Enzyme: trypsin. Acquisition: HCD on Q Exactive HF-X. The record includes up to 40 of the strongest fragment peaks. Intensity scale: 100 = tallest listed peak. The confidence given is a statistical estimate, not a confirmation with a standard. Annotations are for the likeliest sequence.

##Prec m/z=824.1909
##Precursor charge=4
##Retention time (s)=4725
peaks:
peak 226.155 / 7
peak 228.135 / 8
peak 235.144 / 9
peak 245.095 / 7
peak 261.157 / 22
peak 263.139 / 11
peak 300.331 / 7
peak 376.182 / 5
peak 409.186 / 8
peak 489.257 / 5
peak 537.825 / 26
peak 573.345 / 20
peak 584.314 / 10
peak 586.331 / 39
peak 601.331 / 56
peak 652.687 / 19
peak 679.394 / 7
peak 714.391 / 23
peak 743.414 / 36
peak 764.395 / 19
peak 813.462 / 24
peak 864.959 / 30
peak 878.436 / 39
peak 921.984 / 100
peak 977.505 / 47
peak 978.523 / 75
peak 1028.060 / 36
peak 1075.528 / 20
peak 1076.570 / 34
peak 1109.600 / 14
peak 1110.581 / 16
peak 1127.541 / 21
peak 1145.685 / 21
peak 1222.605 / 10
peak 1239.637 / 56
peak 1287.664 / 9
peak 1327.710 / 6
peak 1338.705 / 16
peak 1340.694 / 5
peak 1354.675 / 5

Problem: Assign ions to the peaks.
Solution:
y2	261.157
y3	376.182
y5	601.331
y6	764.395
y7	878.436
y8	977.505
y8^2	489.257
y9	1076.570
y10	1239.637
y11	1338.705
b10^2	537.825
b11	1145.685
b11^2	573.345
b15^2	743.414
b17^2	864.959
b18^2	921.984
b19^2	978.523
b19^3	652.687
b20^2	1028.060
b21^2	1109.600
y10-17	1222.605
int. PK	226.155
int. NL	228.135
int. VY-28	235.144
int. VY	263.139

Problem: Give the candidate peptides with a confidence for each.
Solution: GVRLVEGILHAPDAGWGNLVYVVNYPKDNK (prob. 0.99)

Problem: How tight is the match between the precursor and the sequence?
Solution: The mass error is -0.4 ppm, as the calculated m/z is 824.1912.